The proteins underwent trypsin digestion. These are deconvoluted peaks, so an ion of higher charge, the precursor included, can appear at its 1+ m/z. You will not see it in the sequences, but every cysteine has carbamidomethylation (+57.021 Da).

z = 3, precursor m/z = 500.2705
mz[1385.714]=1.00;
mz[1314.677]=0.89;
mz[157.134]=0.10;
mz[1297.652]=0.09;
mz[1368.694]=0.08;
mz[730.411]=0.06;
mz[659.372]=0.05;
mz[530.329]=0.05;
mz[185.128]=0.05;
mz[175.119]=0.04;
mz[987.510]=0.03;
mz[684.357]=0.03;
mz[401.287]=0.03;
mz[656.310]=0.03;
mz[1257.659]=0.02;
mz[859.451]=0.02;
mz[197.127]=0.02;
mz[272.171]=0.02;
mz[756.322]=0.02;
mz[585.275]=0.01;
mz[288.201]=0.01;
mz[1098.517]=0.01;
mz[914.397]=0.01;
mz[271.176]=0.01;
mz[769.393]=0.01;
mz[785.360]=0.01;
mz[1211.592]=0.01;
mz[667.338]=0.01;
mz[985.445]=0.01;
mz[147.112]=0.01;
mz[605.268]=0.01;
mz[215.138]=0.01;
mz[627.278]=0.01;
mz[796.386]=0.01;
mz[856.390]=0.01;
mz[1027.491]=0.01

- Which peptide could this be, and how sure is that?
  LAGNRQEAEELLR
Reliability: 0.99

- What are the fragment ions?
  [(175.119, "y1"), (288.201, "y2"), (401.287, "y3"), (530.329, "y4"), (659.372, "y5"), (730.411, "y6"), (859.451, "y7"), (987.510, "y8"), (1257.659, "y10"), (1314.677, "y11"), (1385.714, "y12"), (185.128, "b2"), (769.393, "b7"), (1098.517, "b10"), (1211.592, "b11"), (271.176, "y2-NH3"), (1297.652, "y11-NH3"), (1368.694, "y12-NH3"), (684.357, "y12-H2O^2"), (157.134, "a2")]

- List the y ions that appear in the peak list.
  y1, y2, y3, y4, y5, y6, y7, y8, y10, y11 and y12.

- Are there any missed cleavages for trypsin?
  The chain stayed uncut after R5, which makes 1.